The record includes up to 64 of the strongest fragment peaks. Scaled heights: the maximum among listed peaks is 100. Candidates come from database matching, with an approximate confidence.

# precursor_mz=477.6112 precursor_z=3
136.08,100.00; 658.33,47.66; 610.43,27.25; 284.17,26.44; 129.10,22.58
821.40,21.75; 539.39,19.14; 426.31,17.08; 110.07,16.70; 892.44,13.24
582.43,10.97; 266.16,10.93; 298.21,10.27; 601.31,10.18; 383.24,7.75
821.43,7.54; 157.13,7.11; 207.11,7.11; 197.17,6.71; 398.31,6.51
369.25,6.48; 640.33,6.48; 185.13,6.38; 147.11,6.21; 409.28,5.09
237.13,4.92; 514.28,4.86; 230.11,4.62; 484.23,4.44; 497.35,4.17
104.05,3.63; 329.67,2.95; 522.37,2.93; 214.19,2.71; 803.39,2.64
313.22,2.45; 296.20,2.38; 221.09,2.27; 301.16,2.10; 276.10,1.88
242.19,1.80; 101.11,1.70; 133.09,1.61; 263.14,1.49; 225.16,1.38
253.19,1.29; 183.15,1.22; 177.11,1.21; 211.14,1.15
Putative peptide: KIALLAYGSMVHK (confidence 99%)
Formula: C66H111N17O16S | Precursor error: +0.2 ppm | Precursor neutral mass: 1429.812 Da
Annotation:
136.08,100.00 imm(Y); 658.33,47.66 y6; 610.43,27.25 b6; 284.17,26.44 y2; 129.10,22.58 y1-H2O
821.40,21.75 y7; 539.39,19.14 b5; 426.31,17.08 ?; 110.07,16.70 imm(H); 892.44,13.24 y8
582.43,10.97 a6; 266.16,10.93 y2-H2O; 298.21,10.27 internal-IAL; 601.31,10.18 y5; 383.24,7.75 y3
821.43,7.54 ?; 157.13,7.11 internal-IA-CO; 207.11,7.11 ?; 197.17,6.71 ?; 398.31,6.51 ?
369.25,6.48 internal-ALLA; 640.33,6.48 y6-H2O; 185.13,6.38 internal-IA; 147.11,6.21 y1; 409.28,5.09 b4-NH3
237.13,4.92 internal-VH; 514.28,4.86 y4; 230.11,4.62 ?; 484.23,4.44 ?; 497.35,4.17 ?
104.05,3.63 imm(M); 329.67,2.95 y6++; 522.37,2.93 b5-NH3; 214.19,2.71 a2; 803.39,2.64 y7-H2O
313.22,2.45 b3; 296.20,2.38 b3-NH3; 221.09,2.27 internal-YG; 301.16,2.10 y5++; 276.10,1.88 internal-GSM
242.19,1.80 b2; 101.11,1.70 a1; 133.09,1.61 ?; 263.14,1.49 ?; 225.16,1.38 b2-NH3
253.19,1.29 ?; 183.15,1.22 ?; 177.11,1.21 ?; 211.14,1.15 ?

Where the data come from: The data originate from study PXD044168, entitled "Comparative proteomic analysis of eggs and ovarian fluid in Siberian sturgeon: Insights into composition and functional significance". organism=Acipenser baerii. Protease for the digest: trypsin. Instrument: Orbitrap Exploris 480.